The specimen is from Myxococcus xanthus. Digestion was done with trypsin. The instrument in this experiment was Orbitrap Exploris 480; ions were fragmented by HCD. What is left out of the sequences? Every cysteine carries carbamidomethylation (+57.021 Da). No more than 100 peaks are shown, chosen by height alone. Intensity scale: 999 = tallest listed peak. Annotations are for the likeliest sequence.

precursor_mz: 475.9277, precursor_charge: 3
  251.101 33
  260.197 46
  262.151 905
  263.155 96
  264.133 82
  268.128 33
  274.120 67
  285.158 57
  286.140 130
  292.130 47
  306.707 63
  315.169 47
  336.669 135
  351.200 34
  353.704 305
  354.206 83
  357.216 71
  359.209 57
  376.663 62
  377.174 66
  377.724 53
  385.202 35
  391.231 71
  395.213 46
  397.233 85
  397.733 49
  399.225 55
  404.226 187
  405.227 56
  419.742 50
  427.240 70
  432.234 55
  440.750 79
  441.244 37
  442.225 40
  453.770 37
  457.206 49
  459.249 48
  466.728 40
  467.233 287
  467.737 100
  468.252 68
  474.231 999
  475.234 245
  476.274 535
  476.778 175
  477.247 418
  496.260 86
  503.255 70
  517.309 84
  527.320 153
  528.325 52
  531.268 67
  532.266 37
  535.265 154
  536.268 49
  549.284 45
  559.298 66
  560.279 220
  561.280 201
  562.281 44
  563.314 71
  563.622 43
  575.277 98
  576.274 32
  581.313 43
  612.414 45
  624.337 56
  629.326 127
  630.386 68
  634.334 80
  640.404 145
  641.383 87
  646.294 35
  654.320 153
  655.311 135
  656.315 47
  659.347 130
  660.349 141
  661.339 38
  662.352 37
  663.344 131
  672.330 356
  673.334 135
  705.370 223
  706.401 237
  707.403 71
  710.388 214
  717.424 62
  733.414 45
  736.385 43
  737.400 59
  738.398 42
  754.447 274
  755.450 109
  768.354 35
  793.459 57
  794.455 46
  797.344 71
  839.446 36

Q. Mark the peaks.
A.
* 262.15 = y(2)
* 377.17 = y(3)
* 474.23 = y(4)
* 575.28 = y(5)
* 672.33 = y(6)
* 336.67 = y(6)²⁺
* 357.22 = b(3)
* 527.32 = b(5)
* 640.40 = b(6)
* 754.45 = b(7)
* 377.72 = b(7)²⁺
* 457.21 = y(4)-NH3
* 654.32 = y(6)-H2O
* 655.31 = y(6)-NH3
* 768.35 = y(7)-H2O
* 285.16 = int(GIN)
* 286.14 = int(DLG)
* 399.23 = int(DLGI)
* 263.16 = y(2) M+1
* 475.23 = y(4) M+1
* 528.33 = b(5) M+1
* 656.32 = y(6)-NH3 M+1
* 673.33 = y(6) M+1
* 755.45 = b(7) M+1

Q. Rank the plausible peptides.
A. LKDLGINPTPDSR (almost certain)

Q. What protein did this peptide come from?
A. Stp1/IreP family PP2C-type Ser/Thr phosphatase (HNV28_02915, A0A4Y6CC28), residues 70 to 82.

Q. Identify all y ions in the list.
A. y2, y3, y4, y5 and y6.

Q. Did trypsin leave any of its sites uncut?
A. Number missed: 1, directly after K2.

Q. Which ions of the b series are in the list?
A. b3, b5, b6 and b7.